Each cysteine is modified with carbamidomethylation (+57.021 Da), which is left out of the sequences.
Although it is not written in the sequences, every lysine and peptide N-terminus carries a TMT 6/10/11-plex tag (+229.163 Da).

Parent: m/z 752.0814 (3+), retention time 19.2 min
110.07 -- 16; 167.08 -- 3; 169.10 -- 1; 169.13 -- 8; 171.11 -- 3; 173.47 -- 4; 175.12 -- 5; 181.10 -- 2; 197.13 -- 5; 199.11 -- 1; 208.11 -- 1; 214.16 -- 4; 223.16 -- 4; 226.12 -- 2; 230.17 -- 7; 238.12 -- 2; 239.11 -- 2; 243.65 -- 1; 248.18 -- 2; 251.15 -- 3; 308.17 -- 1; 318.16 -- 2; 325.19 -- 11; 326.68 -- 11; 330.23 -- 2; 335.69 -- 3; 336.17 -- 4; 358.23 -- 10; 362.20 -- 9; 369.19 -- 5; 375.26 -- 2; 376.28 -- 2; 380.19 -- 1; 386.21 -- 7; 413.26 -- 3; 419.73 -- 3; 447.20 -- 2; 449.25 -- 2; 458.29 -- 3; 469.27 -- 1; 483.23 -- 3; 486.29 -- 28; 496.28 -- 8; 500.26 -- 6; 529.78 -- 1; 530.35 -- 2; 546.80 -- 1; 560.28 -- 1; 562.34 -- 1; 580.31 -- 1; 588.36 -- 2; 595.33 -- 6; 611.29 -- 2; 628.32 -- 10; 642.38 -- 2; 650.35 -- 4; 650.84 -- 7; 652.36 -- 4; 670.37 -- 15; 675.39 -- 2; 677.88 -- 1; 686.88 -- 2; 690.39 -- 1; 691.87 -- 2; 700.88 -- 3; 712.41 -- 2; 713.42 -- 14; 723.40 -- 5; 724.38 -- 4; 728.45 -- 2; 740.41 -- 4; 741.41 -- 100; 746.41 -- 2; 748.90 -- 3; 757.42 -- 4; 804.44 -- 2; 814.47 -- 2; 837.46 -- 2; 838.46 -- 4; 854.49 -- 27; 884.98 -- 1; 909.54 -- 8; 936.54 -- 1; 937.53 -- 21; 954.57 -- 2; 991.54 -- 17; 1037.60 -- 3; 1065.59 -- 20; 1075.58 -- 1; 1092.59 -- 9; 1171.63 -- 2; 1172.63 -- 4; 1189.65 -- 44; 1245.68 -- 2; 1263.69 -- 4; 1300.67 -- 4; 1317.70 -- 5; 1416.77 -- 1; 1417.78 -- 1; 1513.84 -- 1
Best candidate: QQPSAPVQPTHILQNPNR - 99%
Molecular formula: C95[13C]4H161N30[15N]O29 | Precursor error: +1.9 ppm | Share of listed intensity explained: 86% | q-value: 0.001 | From protein: mRNA decay factor PAT1 domain-containing protein (CTHT_0037140, G0S7Q2) | Residues: 293-310 | Residues whose order the peaks leave open: P3-S4, P16-N17
Assigned peaks:
- imm(H), 110.07
- internal AP, 169.10
- internal PV-CO, 169.13
- internal PT-CO, 171.11
- y1, 175.12
- internal PT-H2O, 181.10
- internal PV, 197.13
- internal PT, 199.11
- internal HI-CO, 223.16
- internal QP, 226.12
- cleaved tag, 230.17
- internal TH, 239.11
- internal HI, 251.15
- internal PTH-H2O, 318.16
- internal PVQ, 325.19
- a1, 330.23
- internal PTH, 336.17
- b1, 358.23
- y3-NH3, 369.19
- y3, 386.21
- internal PTHI, 449.25
- a2, 458.29
- y4-NH3, 483.23
- b2, 486.29
- y8²⁺, 496.28
- y4, 500.26
- y9²⁺, 546.80
- internal PTHIL, 562.34
- internal PSAPVQ, 580.31
- y10²⁺, 595.33
- y5-NH3, 611.29
- y5, 628.32
- y11-H2O²⁺, 650.35
- y11-NH3²⁺, 650.84
- b4-H2O, 652.36
- b4, 670.37
- internal PTHILQ, 690.39
- b11-H2O²⁺, 691.87
- b11²⁺, 700.88
- a5, 713.42
- b5-H2O, 723.40
- b5-NH3, 724.38
- b5, 741.41
- precursor-NH3³⁺, 746.41
- b12-NH3²⁺, 748.90
- b12²⁺, 757.42
- y7-NH3, 837.46
- b6, 838.46
- y7, 854.49
- y16²⁺, 884.98
- a7, 909.54
- b7, 937.53
- y8, 991.54
- a8, 1037.60
- b8, 1065.59
- y9, 1092.59
- y10-H2O, 1171.63
- y10-NH3, 1172.63
- y10, 1189.65
- b10-H2O, 1245.68
- b10, 1263.69
- y11-NH3, 1300.67
- y11, 1317.70
- y12, 1416.77
- y12 isotope, 1417.78
- b12, 1513.84

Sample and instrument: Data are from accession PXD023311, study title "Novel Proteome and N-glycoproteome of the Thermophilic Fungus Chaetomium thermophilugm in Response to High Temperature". The sample was prepared from Thermochaetoides thermophila. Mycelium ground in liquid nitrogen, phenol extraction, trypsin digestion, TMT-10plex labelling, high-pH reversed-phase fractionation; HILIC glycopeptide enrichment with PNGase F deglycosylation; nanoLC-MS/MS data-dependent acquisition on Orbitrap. Sample conditions: strain: CGMCC 3.17990; material: mycelium; medium: CCM medium; time: 3 days growth; temperature: 30, 50 and 55 °C mixed in one TMT set; fraction: 4. Protease: trypsin. Recorded with HCD fragmentation (instrument: Q Exactive Plus).